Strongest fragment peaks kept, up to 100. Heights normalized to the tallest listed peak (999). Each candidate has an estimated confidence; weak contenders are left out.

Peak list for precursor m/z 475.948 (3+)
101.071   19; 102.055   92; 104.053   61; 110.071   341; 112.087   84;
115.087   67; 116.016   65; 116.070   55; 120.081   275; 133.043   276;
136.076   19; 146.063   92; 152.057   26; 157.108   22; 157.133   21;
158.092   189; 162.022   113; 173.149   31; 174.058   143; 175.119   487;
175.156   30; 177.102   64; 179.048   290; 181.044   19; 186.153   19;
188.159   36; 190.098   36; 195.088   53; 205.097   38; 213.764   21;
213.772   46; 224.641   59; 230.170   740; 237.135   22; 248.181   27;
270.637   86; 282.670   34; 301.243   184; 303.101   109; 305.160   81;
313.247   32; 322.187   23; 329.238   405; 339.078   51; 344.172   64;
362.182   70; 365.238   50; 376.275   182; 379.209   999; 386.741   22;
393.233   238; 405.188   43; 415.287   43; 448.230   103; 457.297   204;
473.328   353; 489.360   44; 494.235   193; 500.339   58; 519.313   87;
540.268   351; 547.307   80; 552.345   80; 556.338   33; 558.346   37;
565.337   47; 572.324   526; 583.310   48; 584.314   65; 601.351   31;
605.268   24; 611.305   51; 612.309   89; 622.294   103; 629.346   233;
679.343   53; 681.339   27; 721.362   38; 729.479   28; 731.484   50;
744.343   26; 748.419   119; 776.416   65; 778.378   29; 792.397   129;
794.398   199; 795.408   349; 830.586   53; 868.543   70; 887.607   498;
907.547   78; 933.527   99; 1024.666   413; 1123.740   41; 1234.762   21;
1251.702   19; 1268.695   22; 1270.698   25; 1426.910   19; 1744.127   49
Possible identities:
  (ac)-MEVHGK(tmt)PK(tmt) (firm)
Elemental formula: C58[13C]8H110N14[15N]2O16S | Monoisotopic mass: 1424.8216 Da | Matched intensity: 26% | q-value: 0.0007 | From protein: NOP protein chaperone 1 (NOPCHAP1, Q8N5I9) | Species: Homo sapiens | Measured neutral mass: 1424.822 Da | Residues whose order the peaks leave open: none
Ion assignments:
- 376.275: y1
- 473.328: y2
- 830.586: y3
- 887.607: y4
- 1024.666: y5
- 1123.740: y6
- 174.058: b1
- 303.101: b2
- 1234.762: y7-H2O
- 146.063: a1
- 102.055: immonium E
- 104.053: immonium M
- 110.071: immonium H
- 230.170: intact tag

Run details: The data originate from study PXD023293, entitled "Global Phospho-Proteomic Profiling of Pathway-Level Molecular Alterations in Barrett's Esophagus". The biological source of the sample is Homo sapiens. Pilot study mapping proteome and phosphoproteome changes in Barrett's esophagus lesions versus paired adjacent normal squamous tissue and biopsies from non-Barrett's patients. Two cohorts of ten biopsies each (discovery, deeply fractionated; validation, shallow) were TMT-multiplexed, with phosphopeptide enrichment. Experimental condition: material: esophageal biopsy; multiplexed: Barrett's esophagus, paired adjacent normal and non-Barrett's control biopsies. The digesting enzyme was trypsin. Acquisition was done on Q Exactive HF-X. Multiply charged fragments may be listed at their singly charged m/z, since the data were charge-deconvoluted.